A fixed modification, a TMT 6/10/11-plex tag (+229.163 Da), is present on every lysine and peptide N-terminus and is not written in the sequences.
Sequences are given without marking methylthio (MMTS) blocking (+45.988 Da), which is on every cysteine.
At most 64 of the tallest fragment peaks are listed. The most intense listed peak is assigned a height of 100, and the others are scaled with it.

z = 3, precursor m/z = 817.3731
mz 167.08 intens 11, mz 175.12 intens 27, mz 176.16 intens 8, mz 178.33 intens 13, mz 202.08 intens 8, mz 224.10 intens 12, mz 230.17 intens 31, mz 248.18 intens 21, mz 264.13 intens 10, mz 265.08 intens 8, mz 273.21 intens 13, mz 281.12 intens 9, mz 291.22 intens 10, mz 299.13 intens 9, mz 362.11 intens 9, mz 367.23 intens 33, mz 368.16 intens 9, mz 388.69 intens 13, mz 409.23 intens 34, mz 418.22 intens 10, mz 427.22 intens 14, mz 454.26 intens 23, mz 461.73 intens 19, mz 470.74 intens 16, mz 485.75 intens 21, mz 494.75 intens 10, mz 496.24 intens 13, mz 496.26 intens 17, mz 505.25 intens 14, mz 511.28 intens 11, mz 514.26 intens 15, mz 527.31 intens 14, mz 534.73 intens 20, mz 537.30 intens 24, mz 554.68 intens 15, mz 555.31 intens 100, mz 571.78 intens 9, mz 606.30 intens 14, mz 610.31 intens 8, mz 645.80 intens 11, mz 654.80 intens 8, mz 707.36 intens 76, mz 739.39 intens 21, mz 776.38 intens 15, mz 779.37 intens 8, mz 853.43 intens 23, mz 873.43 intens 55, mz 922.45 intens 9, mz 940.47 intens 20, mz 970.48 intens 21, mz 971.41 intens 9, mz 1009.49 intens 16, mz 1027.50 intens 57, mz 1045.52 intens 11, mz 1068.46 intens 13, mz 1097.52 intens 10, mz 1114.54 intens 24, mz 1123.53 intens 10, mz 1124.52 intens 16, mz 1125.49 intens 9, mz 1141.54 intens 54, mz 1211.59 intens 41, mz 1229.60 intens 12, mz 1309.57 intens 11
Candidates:
1. HSTPSNSSNPSGPPS[+79.9663]PNSPHR (prob. 0.99)
Molecular formula: C95[13C]4H154N32[15N]O38P
Calculated monoisotopic mass: 2449.0975 Da
Precursor error: +0.0 ppm
Bonds covered: 15 of 20
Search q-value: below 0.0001
Protein match: Serine/threonine-protein kinase MRCK beta (Cdc42bpb, Q7TT50)
Organism: Mus musculus
Annotated peaks:
mz 167.08 intens 11 "n/a", mz 175.12 intens 27 "y1", mz 176.16 intens 8 "n/a", mz 178.33 intens 13 "n/a", mz 202.08 intens 8 "internal-SN", mz 224.10 intens 12 "n/a", mz 230.17 intens 31 "tag ion", mz 248.18 intens 21 "n/a", mz 264.13 intens 10 "n/a", mz 265.08 intens 8 "n/a", mz 273.21 intens 13 "n/a", mz 281.12 intens 9 "internal-PSN-H2O", mz 291.22 intens 10 "n/a", mz 299.13 intens 9 "internal-PSN", mz 362.11 intens 9 "internal-PPS[+79.9663]", mz 367.23 intens 33 "b1", mz 368.16 intens 9 "n/a", mz 388.69 intens 13 "y7-H3PO4++", mz 409.23 intens 34 "y3", mz 418.22 intens 10 "b6-H2O++", mz 427.22 intens 14 "b6++", mz 454.26 intens 23 "b2", mz 461.73 intens 19 "b7-H2O++", mz 470.74 intens 16 "b7++", mz 485.75 intens 21 "y9-H3PO4++", mz 494.75 intens 10 "n/a", mz 496.24 intens 13 "n/a", mz 496.26 intens 17 "y4", mz 505.25 intens 14 "b8-H2O++", mz 511.28 intens 11 "n/a", mz 514.26 intens 15 "b8++", mz 527.31 intens 14 "a3", mz 534.73 intens 20 "y9++", mz 537.30 intens 24 "b3-H2O", mz 554.68 intens 15 "n/a", mz 555.31 intens 100 "b3", mz 571.78 intens 9 "n/a", mz 606.30 intens 14 "y12-H3PO4++", mz 610.31 intens 8 "y5", mz 645.80 intens 11 "n/a", mz 654.80 intens 8 "b11-NH3++", mz 707.36 intens 76 "y6", mz 739.39 intens 21 "b5", mz 776.38 intens 15 "y7-H3PO4", mz 779.37 intens 8 "n/a", mz 853.43 intens 23 "b6", mz 873.43 intens 55 "y8-H3PO4", mz 922.45 intens 9 "b7-H2O", mz 940.47 intens 20 "b7", mz 970.48 intens 21 "y9-H3PO4", mz 971.41 intens 9 "y8", mz 1009.49 intens 16 "b8-H2O", mz 1027.50 intens 57 "b8", mz 1045.52 intens 11 "n/a", mz 1068.46 intens 13 "y9", mz 1097.52 intens 10 "n/a", mz 1114.54 intens 24 "y11-H3PO4", mz 1123.53 intens 10 "b9-H2O", mz 1124.52 intens 16 "b9-NH3", mz 1125.49 intens 9 "n/a", mz 1141.54 intens 54 "b9", mz 1211.59 intens 41 "y12-H3PO4", mz 1229.60 intens 12 "n/a", mz 1309.57 intens 11 "y12"

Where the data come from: The sample analysed here came from Mus musculus. The sample: strain: C57BL/6J; material: quadriceps muscle; extract: TiO2 phosphopeptide enrichment (acetyl-lysine flow-through); sex: female; mixed groups: young, aged, aged + Corylin, pooled reference. Peptides were generated by digestion with trypsin. The mass spectrometer used for acquisition was Orbitrap Fusion Lumos.